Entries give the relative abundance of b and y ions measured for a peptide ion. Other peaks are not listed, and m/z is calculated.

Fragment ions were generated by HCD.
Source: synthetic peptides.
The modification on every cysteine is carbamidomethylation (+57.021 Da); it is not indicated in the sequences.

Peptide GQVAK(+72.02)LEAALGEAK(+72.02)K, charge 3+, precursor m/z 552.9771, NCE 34
147.113 = 10% <y1>;
186.087 = 28% <b2>;
285.156 = 8% <b3>;
335.200 = 1% <b6(2+)>;
347.229 = 21% <y2>;
356.193 = 6% <b4>;
359.211 = 5% <y6(2+)>;
399.721 = 2% <b7(2+)>;
418.266 = 23% <y3>;
435.240 = 2% <b8(2+)>;
547.309 = 13% <y4>;
556.309 = 11% <b5>;
604.330 = 100% <y5>;
669.393 = 6% <b6>;
717.414 = 31% <y6>;
788.451 = 17% <y7>;
798.436 = 10% <b7>;
859.488 = 15% <y8>;
869.473 = 11% <b8>;
940.510 = 9% <b9>;
988.531 = 8% <y9>;
1101.615 = 8% <y10>;
1110.615 = 1% <b11>

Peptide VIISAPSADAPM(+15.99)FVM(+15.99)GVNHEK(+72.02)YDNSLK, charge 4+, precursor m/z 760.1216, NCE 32
147.113 = 26% <y1>;
213.160 = 100% <b2>;
260.197 = 6% <y2>;
326.244 = 19% <b3>;
347.229 = 10% <y3>;
413.276 = 18% <b4>;
461.272 = 21% <y4>;
484.313 = 10% <b5>;
576.299 = 6% <y5>;
581.366 = 1% <b6>;
603.293 = 4% <y9(2+)>;
623.633 = 4% <y15(3+)>;
660.315 = 4% <y10(2+)>;
704.996 = 61% <y17(3+)>;
738.360 = 16% <y12(2+)>;
739.362 = 18% <y6>;
739.435 = 1% <b8>;
790.696 = 1% <y20(3+)>;
811.878 = 13% <y13(2+)>;
852.058 = 50% <y22(3+)>;
861.412 = 5% <y14(2+)>;
875.737 = 7% <y23(3+)>;
925.499 = 14% <b10>;
934.946 = 26% <y15(2+)>;
939.478 = 12% <y7>;
985.479 = 3% <b19(2+)>;
1008.464 = 4% <y16(2+)>;
1056.990 = 43% <y17(2+)>;
1068.521 = 5% <y8>;
1092.509 = 19% <y18(2+)>;
1150.022 = 6% <y19(2+)>;
1185.541 = 2% <y20(2+)>;
1205.580 = 9% <y9>;
1229.057 = 2% <y21(2+)>;
1277.583 = 9% <y22(2+)>;
1319.623 = 5% <y10>;
1475.713 = 1% <y12>;
1622.748 = 10% <y13>

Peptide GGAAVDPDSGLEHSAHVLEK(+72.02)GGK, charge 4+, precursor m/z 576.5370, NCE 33
115.050 = 6% <b2>;
147.113 = 9% <y1>;
186.087 = 84% <b3>;
204.134 = 5% <y2>;
257.124 = 46% <b4>;
261.156 = 17% <y3>;
356.193 = 9% <b5>;
461.272 = 23% <y4>;
470.267 = 10% <y8(2+)>;
471.220 = 2% <b6>;
492.932 = 1% <y13(3+)>;
505.785 = 2% <y9(2+)>;
511.939 = 1% <y14(3+)>;
540.950 = 6% <y15(3+)>;
549.301 = 5% <y10(2+)>;
568.273 = 2% <b7>;
579.292 = 6% <y16(3+)>;
590.314 = 18% <y5>;
611.643 = 100% <y17(3+)>;
617.831 = 20% <y11(2+)>;
649.985 = 20% <y18(3+)>;
682.352 = 17% <y12(2+)>;
703.398 = 40% <y6>;
738.894 = 10% <y13(2+)>;
767.405 = 32% <y14(2+)>;
802.467 = 18% <y7>;
810.921 = 71% <y15(2+)>;
868.434 = 64% <y16(2+)>;
916.961 = 62% <y17(2+)>;
939.526 = 15% <y8>;
974.474 = 19% <y18(2+)>;
1010.563 = 10% <y9>;
1024.008 = 1% <y19(2+)>;
1097.595 = 16% <y10>;
1123.556 = 1% <y22(2+)>;
1234.654 = 9% <y11>;
1363.696 = 4% <y12>

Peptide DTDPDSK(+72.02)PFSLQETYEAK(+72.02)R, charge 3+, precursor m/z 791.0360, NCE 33
175.119 = 37% <y1>;
217.082 = 13% <b2>;
288.161 = 9% <y4(2+)>;
332.109 = 15% <b3>;
375.235 = 15% <y2>;
446.272 = 45% <y3>;
575.315 = 58% <y4>;
631.221 = 8% <b6>;
738.378 = 68% <y5>;
770.886 = 8% <y12(2+)>;
831.337 = 48% <b7>;
839.426 = 88% <y6>;
870.944 = 4% <y13(2+)>;
928.389 = 5% <b8>;
968.468 = 100% <y7>;
1096.527 = 61% <y8>;
1162.490 = 6% <b10>;
1209.611 = 19% <y9>;
1275.574 = 3% <b11>;
1296.643 = 25% <y10>;
1443.711 = 5% <y11>;
1540.764 = 20% <y12>

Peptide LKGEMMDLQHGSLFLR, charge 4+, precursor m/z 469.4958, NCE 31
144.605 = 1% <y2(2+)>;
175.119 = 29% <y1>;
214.629 = 2% <b4(2+)>;
218.139 = 6% <y3(2+)>;
242.186 = 13% <b2>;
274.681 = 1% <y4(2+)>;
280.149 = 4% <b5(2+)>;
288.203 = 22% <y2>;
299.208 = 2% <b3>;
318.197 = 1% <y5(2+)>;
345.669 = 1% <b6(2+)>;
357.542 = 2% <y9(3+)>;
403.183 = 4% <b7(2+)>;
415.238 = 58% <y7(2+)>;
428.250 = 22% <b4>;
435.271 = 22% <y3>;
439.564 = 1% <y11(3+)>;
459.725 = 1% <b8(2+)>;
479.267 = 10% <y8(2+)>;
483.244 = 1% <y12(3+)>;
535.809 = 25% <y9(2+)>;
548.355 = 8% <y4>;
559.291 = 38% <b5>;
587.964 = 4% <y15(3+)>;
592.284 = 1% <b10(2+)>;
593.322 = 100% <y10(2+)>;
620.794 = 2% <b11(2+)>;
635.388 = 15% <y5>;
658.843 = 36% <y11(2+)>;
664.310 = 3% <b12(2+)>;
690.331 = 2% <b6>;
692.409 = 75% <y6>;
724.363 = 3% <y12(2+)>;
794.387 = 1% <b14(2+)>;
805.358 = 6% <b7>;
817.395 = 1% <y14(2+)>;
829.468 = 47% <y7>;
918.442 = 1% <b8>;
957.526 = 8% <y8>;
1185.637 = 1% <y10>;
1240.581 = 1% <b11>

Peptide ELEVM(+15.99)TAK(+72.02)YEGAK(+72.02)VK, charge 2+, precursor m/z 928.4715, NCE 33
147.113 = 100% <y1>;
243.134 = 47% <b2>;
246.181 = 35% <y2>;
372.177 = 55% <b3>;
446.297 = 44% <y3>;
574.356 = 40% <y5>;
703.398 = 28% <y6>;
866.462 = 53% <y7>;
1066.578 = 62% <y8>;
1137.615 = 38% <y9>;
1238.663 = 50% <y10>;
1282.587 = 19% <b10>